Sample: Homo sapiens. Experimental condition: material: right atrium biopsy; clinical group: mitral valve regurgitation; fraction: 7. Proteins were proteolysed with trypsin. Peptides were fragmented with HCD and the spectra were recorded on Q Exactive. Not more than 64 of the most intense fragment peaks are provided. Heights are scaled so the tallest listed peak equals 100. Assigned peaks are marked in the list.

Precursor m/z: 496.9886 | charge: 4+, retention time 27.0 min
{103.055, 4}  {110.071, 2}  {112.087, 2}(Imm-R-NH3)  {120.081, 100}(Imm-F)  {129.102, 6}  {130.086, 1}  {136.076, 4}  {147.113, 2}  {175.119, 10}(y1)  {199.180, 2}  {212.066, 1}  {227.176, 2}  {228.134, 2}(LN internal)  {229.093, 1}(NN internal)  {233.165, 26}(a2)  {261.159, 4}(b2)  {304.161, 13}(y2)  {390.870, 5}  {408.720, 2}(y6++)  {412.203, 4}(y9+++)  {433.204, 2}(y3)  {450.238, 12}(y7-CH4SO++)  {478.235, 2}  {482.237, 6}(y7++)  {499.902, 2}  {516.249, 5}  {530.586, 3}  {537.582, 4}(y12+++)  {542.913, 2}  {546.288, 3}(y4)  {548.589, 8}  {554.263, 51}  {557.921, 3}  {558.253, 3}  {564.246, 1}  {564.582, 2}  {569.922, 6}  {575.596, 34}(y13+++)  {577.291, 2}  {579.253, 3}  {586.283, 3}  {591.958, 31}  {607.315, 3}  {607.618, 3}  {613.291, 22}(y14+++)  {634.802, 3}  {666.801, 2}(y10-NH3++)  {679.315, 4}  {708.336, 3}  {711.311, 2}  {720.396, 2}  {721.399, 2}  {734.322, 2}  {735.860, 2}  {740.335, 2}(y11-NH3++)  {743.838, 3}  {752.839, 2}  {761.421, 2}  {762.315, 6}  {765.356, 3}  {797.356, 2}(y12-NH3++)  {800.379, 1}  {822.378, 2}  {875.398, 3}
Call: FLNNFDRDM[+15.9949]NRLEER, very high, 99%
Modifications: oxidation on M9
Formula: C83H129N27O28S
Calculated monoisotopic mass: 1983.9221 Da
Cleavages seen: 10 of 14
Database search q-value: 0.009
Organism: Homo sapiens
Precursor neutral mass: 1983.925 Da